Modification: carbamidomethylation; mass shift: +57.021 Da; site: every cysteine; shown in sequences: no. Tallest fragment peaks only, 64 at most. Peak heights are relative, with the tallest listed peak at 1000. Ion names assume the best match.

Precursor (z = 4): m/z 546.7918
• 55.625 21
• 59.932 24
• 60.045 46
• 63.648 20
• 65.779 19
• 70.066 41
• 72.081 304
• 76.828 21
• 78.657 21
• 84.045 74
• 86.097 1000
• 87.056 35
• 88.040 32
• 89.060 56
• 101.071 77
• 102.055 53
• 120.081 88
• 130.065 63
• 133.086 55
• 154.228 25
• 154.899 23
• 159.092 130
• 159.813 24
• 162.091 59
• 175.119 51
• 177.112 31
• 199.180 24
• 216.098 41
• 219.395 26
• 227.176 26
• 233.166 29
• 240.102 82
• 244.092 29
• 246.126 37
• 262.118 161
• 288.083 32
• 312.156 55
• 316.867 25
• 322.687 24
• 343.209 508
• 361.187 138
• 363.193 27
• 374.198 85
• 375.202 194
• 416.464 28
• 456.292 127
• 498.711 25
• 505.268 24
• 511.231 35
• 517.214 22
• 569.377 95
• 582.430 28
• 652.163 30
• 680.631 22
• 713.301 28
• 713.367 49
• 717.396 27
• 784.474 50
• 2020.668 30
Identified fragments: y1+ at 175.119 | y3+ at 343.209 | y4+ at 456.292 | y5+ at 569.377 | y7+ at 784.474 | b2+ at 262.118 | b3+ at 361.187 | int LL-CO at 199.180 | int SQ at 216.098 | int LL at 227.176 | int EN at 244.092 | int PVD at 312.156 | S immonium at 60.045 | P immonium at 70.066 | V immonium at 72.081 | E-H2O immonium at 84.045 | L/I immonium at 86.097 | N immonium at 87.056 | D immonium at 88.040 | Q immonium at 101.071 | E immonium at 102.055 | F immonium at 120.081 | W immonium at 159.092
Top candidate: FNVPVDSIENWVSQLLPAR (90%)
Monoisotopic mass: 2183.1375 Da; Backbone bonds with an ion: 7 of 18; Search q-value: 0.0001; Protein match: Small subunit ribosomal protein S22-A (CNAG_01951, J9VXK6); Location: 79-97; Species: Cryptococcus neoformans; Neutral mass: 2183.138 Da; Order not fixed by the main ion series: F1-N2, P4-V12, S13-Q14, P17-A18

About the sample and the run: Sample species: Cryptococcus neoformans VNI. Conditions of this sample: strain: clinical isolate 2807 (VNI); material: cytoplasmic protein extract of yeast cells; medium: minimal medium. Protein cleavage by trypsin. These spectra were measured on Q Exactive HF.